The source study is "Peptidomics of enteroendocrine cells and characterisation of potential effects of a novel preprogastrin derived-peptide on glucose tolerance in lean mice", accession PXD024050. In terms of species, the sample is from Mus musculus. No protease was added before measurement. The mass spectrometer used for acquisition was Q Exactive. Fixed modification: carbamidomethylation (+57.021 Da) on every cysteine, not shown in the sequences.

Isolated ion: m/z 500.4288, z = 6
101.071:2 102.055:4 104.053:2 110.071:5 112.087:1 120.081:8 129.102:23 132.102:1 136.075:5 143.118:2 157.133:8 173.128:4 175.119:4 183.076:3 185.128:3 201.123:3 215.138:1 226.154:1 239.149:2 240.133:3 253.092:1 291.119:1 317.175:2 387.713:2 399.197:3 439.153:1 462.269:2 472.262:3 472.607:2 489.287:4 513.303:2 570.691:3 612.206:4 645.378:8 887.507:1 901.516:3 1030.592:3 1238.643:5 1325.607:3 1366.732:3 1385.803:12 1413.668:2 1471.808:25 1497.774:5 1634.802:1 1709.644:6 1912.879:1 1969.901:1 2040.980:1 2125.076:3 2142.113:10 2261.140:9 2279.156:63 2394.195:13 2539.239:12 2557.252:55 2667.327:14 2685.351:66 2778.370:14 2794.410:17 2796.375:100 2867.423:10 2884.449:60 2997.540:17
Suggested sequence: LAQKYDHQREQELREWIEGVTGRR (high)
Modified residues: none; Calculated mass: 2996.5329 Da; Bond coverage: 14 of 23; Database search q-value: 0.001; Species: Mus musculus
Assigned peaks:
101.071 2 Q immonium
102.055 4 E immonium
104.053 2 unknown
110.071 5 H immonium
112.087 1 R-NH3 immonium
120.081 8 unknown
129.102 23 unknown
132.102 1 unknown
136.075 5 Y immonium
143.118 2 unknown
157.133 8 a2
173.128 4 internal-VT-CO
175.119 4 y1
183.076 3 unknown
185.128 3 b2
201.123 3 internal-VT
215.138 1 unknown
226.154 1 unknown
239.149 2 unknown
240.133 3 unknown
253.092 1 internal-DH
291.119 1 unknown
317.175 2 unknown
387.713 2 y7^2+
399.197 3 unknown
439.153 1 unknown
462.269 2 unknown
472.262 3 y4-NH3
472.607 2 unknown
489.287 4 y4
513.303 2 unknown
570.691 3 unknown
612.206 4 unknown
645.378 8 y6
887.507 1 y8
901.516 3 unknown
1030.592 3 unknown
1238.643 5 unknown
1325.607 3 unknown
1366.732 3 unknown
1385.803 12 unknown
1413.668 2 unknown
1471.808 25 y12
1497.774 5 unknown
1634.802 1 unknown
1709.644 6 unknown
1912.879 1 unknown
1969.901 1 unknown
2040.980 1 unknown
2125.076 3 y17-NH3
2142.113 10 y17
2261.140 9 y18-H2O
2279.156 63 y18
2394.195 13 y19
2539.239 12 y20-H2O
2557.252 55 y20
2667.327 14 b22
2685.351 66 y21
2778.370 14 unknown
2794.410 17 unknown
2796.375 100 y22-NH3
2867.423 10 y23-NH3
2884.449 60 y23
2997.540 17 parent